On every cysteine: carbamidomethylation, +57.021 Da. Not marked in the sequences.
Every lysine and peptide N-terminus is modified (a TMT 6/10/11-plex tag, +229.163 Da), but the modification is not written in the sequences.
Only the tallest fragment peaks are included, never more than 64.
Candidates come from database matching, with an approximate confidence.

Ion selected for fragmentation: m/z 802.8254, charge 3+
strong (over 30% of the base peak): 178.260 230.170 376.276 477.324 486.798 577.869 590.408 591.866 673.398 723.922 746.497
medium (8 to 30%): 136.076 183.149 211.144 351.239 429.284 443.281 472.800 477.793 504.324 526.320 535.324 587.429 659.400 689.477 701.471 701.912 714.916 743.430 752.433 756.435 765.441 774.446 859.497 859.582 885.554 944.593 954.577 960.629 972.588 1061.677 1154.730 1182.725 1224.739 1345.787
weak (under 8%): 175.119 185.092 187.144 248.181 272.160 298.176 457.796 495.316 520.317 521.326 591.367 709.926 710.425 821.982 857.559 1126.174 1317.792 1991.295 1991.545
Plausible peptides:
* KNPSSPLYTTLGVITK (near certain, 99%)
PTMs: only the fixed ones | Share of listed intensity explained: 78% | Backbone bonds with an ion: 14 of 15 | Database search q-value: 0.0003 | Neutral mass: 2405.454 Da | Residues whose order the peaks leave open: P3-S4
Matched peaks: 136.08 -> imm. Y; 183.15 -> int PL-CO; 185.09 -> int PS; 211.14 -> int PL; 230.17 -> intact tag; 272.16 -> int TLG; 298.18 -> int SPL; 351.24 -> b(2)++; 376.28 -> y(1); 443.28 -> b(4)++; 477.32 -> y(2); 477.79 -> b(5)-H2O++; 486.80 -> b(5)++; 526.32 -> b(6)-H2O++; 535.32 -> b(6)++; 587.43 -> b(1); 590.41 -> y(3); 591.87 -> b(7)++; 673.40 -> b(8)++; 689.48 -> y(4); 701.47 -> b(2); 714.92 -> b(9)-H2O++; 723.92 -> b(9)++; 746.50 -> y(5); 765.44 -> b(10)-H2O++; 774.45 -> b(10)++; 821.98 -> b(11)-H2O++; 857.56 -> a(4); 859.50 -> b(12)++; 859.58 -> y(6); 885.55 -> b(4); 944.59 -> a(5); 954.58 -> b(5)-H2O; 960.63 -> y(7); 972.59 -> b(5); 1061.68 -> y(8); 1154.73 -> a(7); 1182.73 -> b(7); 1224.74 -> y(9); 1317.79 -> a(8); 1345.79 -> b(8)

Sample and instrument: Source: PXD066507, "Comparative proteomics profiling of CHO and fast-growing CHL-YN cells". Derived from Cricetulus griseus. The sample: tmt channels: CHO-K1-IgG cells, CHL-YN-IgG cells, lung tissue (triplicates); fraction: 23. Protease used: trypsin. How were the spectra acquired? On Orbitrap Fusion Lumos, using HCD.